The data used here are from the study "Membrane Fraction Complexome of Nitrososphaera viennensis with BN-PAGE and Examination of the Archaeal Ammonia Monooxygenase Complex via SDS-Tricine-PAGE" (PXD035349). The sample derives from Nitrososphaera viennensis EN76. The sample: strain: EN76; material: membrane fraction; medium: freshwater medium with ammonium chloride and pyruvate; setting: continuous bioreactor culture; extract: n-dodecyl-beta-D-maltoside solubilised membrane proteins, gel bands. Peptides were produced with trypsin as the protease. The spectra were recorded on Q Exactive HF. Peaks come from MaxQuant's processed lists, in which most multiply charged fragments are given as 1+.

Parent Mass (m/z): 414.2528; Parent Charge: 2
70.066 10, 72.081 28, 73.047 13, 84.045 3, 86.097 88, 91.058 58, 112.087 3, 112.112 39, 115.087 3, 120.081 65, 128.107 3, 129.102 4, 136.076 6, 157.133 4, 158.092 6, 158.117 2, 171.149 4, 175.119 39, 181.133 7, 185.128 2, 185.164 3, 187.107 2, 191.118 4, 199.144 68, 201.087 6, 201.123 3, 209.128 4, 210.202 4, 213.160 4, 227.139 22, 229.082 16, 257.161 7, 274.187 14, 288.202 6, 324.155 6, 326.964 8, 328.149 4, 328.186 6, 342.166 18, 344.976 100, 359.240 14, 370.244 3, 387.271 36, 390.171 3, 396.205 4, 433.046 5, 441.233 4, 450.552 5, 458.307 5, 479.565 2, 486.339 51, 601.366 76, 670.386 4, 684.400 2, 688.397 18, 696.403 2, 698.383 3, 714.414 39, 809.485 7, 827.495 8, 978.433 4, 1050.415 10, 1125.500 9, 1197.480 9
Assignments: 72.081 is immonium V; 86.097 is immonium L/I; 112.087 is immonium R-NH3; 112.112 is a(1); 158.092 is y(1)-NH3; 175.119 is y(1); 185.164 is internal VL-CO; 199.144 is a(2); 209.128 is b(2)-H2O; 213.160 is internal VL; 227.139 is b(2); 257.161 is y(2)-NH3; 274.187 is y(2); 324.155 is b(3)-H2O; 328.186 is internal DVL; 342.166 is b(3); 370.244 is y(3)-NH3; 387.271 is y(3); 441.233 is b(4); 486.339 is y(4); 601.366 is y(5); 670.386 is y(6)-H2O; 688.397 is y(6); 827.495 is parent
Candidate sequences: {"[+26.0157]-LSDVLVR": 0.75}
Precursor neutral mass: 826.491 Da